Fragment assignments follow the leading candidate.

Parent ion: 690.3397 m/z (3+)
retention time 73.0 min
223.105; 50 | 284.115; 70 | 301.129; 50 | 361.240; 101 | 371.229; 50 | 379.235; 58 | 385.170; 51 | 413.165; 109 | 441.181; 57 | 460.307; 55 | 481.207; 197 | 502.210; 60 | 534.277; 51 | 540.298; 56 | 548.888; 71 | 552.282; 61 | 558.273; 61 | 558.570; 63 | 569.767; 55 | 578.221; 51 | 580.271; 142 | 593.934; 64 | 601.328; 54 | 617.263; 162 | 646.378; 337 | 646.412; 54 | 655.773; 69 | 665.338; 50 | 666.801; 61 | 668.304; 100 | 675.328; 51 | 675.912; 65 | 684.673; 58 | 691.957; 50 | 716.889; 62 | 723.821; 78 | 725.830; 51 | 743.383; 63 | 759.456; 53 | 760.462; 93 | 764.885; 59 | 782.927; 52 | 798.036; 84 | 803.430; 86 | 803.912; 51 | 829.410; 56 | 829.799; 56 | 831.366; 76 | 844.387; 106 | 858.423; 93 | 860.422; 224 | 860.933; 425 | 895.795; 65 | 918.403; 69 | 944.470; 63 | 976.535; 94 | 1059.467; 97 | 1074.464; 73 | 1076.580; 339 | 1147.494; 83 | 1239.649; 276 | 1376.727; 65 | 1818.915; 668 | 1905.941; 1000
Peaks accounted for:
mz,ion
361.240,y3 +LTK
460.307,y4 +V
646.378,y6 +AD
759.456,y7 +I
1076.580,y10 +TTD
1239.649,y11 +Y
1376.727,y12 +H
860.422,y15 2+ +DEV
1818.915,y16 +V
1905.941,y17 +S
655.773,b11 2+
371.229,y7-H2O 2+
944.470,y17-H2O 2+
223.105,a2
684.673,prec-NH3 3+
301.129,HY internal
Match: YSVDEVHYTTDIADVLTK (confident)
Modified residues: none | Molecular formula: C92H141N21O33 | Calculated mass: 2068.0001 Da | Error: -1.3 ppm | Explained intensity: 47% | Backbone bonds with an ion: 10 of 17 | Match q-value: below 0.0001 | Neutral mass: 2067.997 Da | Order not fixed by the main ion series: D4-V6, T9-D11, A13-D14, L16-K18

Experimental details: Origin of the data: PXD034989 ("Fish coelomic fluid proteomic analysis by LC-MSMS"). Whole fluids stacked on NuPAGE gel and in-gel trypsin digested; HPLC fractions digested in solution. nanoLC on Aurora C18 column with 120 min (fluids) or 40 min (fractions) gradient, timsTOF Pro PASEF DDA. Protease used: trypsin. Spectra were acquired on timsTOF Pro.